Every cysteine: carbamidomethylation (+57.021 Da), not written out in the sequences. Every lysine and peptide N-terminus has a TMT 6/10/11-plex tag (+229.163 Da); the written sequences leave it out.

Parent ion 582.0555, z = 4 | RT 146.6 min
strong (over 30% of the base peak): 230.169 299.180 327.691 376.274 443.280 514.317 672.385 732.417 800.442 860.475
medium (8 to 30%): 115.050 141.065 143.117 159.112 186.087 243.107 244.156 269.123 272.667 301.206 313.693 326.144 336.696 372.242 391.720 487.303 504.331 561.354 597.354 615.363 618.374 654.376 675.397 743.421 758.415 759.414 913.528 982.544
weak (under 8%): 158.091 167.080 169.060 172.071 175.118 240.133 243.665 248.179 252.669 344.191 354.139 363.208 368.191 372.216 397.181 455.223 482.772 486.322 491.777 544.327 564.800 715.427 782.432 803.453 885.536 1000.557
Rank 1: AAAATGAGLSVT[Phospho]GQGAGGGGQK
Probability: 0.70
Lower-ranked matches: AAAATGAGLS[Phospho]VTGQGAGGGGQK (prob. 0.30)
Organism: Chlamydomonas reinhardtii
Peak annotations (top candidate):
GG internal 115.050
GQ-CO internal 158.091
GGG internal 172.071
GQ internal 186.087
tag ion 230.169
GQG internal 243.107
y2-NH3++ 244.156
y2++ 252.669
y3-NH3++ 272.667
b1 301.206
b2 372.242
y1 376.274
b3 443.280
y2-H2O 486.322
y2-NH3 487.303
y2 504.331
b4 514.317
y3-NH3 544.327
y3 561.354
y11-H3PO4++ 564.800
b5-H2O 597.354
b5 615.363
y4 618.374
b6-H2O 654.376
b6 672.385
y5 675.397
a7 715.427
y6 732.417
b7 743.421
b8-H2O 782.432
b8 800.442
y7 803.453
y8 860.475
a9 885.536
b9 913.528
b10-H2O 982.544
b10 1000.557

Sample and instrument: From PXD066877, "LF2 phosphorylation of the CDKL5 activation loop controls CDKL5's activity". The sample was taken from Chlamydomonas reinhardtii. Sample details: method: TMT 6-plex, Q Exactive Plus. Proteins were subjected to digestion with trypsin. Fragmentation was carried out by HCD.